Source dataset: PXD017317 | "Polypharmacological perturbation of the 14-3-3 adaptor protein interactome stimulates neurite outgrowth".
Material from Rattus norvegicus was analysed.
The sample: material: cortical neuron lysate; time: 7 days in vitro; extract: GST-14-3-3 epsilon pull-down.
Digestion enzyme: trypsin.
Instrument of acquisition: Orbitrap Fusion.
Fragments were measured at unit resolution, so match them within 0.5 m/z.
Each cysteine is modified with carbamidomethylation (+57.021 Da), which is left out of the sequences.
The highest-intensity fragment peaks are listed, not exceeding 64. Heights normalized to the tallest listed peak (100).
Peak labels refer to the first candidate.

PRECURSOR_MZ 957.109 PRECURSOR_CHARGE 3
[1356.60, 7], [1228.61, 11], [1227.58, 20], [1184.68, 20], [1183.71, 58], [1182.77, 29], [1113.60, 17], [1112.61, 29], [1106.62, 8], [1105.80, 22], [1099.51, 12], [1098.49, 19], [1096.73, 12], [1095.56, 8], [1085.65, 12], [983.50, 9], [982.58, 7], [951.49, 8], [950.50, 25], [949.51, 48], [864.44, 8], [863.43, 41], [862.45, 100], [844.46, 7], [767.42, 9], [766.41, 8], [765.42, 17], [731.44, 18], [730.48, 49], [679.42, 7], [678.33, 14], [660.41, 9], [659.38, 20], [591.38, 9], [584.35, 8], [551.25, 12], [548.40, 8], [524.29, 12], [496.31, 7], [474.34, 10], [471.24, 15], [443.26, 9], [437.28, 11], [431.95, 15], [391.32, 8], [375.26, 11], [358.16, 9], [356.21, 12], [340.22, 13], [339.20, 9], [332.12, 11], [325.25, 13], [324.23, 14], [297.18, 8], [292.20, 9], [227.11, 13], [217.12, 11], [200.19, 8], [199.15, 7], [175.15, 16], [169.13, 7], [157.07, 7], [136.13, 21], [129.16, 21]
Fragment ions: y(1) +R (175.15), y(3) +TV (375.26), y(5) +SE (591.38), y(6) +S (678.33), y(7) +S (765.42), y(8) +P (862.45), y(8)++ (431.95), y(9) +S (949.51), y(10) +Y (1112.61), y(11) +D (1227.58), y(12) +E (1356.60), y(20)++ (1105.80), b(2) +YK (292.20), b(6) (659.38), b(9) +PPE (982.58), b(10)++ +L (548.40), y(1)-H2O (157.07), y(8)-H2O (844.46), b(4)-NH3 (474.34), immonium Y (136.13), b(6) isotope (660.41), y(6) isotope (679.42), y(7) isotope (766.41), y(8) isotope (863.43), y(9) isotope (950.50), y(10) isotope (1113.60), y(11) isotope (1228.61)
Proposed peptide: YKAQPAPPELNSESEDYSPSSSETVR via the M+1 peak (prob. 0.85)
Calculated monoisotopic mass: 2867.3097 Da
Bond coverage: 14 of 25
Taxon: Rattus norvegicus
Residues the ladder does not order: Y1-K2, A3-A6, P7-E9, N11-S14, S22-E23, T24-V25